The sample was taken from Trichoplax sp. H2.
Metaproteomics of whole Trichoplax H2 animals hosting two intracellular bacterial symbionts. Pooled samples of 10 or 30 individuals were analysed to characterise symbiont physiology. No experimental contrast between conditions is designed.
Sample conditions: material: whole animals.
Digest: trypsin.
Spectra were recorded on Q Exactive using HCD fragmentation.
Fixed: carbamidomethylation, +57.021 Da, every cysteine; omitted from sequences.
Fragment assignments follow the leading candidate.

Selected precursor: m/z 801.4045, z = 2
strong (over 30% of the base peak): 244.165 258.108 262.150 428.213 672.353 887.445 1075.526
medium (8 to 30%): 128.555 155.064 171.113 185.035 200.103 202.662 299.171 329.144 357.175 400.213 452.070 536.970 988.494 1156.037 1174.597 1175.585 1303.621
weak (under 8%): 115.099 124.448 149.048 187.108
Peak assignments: y2 (244.165), y6 (672.353), y8 (887.445), y9 (988.494), y10 (1075.526), y11 (1174.597), b2 (171.113), b3 (299.171), b4 (428.213), VS internal (187.108), AQ internal (200.103), QE internal (258.108), AQE internal (329.144), QEV internal (357.175)
Sequences that fit:
1. VAQEVSTSQPTTEPK	0.99
Elemental formula: C67H112N18O27 | Theoretical neutral mass: 1600.7944 Da | Precursor error: +0.0 ppm | Intensity explained: 72% | Bond coverage: 8 of 14 | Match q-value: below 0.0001 | Observed mass: 1600.794 Da